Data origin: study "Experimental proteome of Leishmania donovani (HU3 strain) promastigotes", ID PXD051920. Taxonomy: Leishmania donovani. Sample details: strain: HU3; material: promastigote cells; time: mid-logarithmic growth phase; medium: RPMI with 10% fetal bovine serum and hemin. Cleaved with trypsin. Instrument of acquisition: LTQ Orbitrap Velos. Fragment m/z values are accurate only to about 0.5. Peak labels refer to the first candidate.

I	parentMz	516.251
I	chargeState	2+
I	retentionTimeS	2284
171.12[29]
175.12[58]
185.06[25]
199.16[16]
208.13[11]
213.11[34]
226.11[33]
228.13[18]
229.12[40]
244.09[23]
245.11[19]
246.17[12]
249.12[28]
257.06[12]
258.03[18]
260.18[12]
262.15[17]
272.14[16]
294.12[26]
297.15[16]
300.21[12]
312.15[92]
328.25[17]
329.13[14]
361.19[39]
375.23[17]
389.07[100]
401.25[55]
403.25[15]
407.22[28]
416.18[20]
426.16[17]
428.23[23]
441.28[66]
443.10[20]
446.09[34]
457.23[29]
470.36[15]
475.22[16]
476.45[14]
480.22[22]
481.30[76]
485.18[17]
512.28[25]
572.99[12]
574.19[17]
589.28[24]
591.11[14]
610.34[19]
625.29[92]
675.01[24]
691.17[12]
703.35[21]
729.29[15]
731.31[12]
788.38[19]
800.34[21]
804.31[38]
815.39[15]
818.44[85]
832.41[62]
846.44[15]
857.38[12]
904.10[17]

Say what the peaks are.
y1+ +R	175.12
y2+ +H	312.15
y3+ +E	441.28
y4+ +A	512.28
y5+ +L	625.29
y6+ +Y	788.38
b2+ +EN	244.09
b3+ +Y	407.22
b7+	857.38
y2-H2O+	294.12
b2-H2O+	226.11
b3-H2O+	389.07

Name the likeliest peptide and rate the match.
ENYLAEHR
Confidence: 99%

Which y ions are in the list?
y1, y2, y3, y4, y5 and y6.

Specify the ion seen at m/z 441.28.
m/z 441.28 represents y3+, namely the last 3 residues (EHR), charge 1+.

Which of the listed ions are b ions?
b2, b3 and b7.

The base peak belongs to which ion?
The annotation at m/z 389.07 is b3-H2O+, which stands for the first 3 residues (ENY), charge 1+ after loss of water.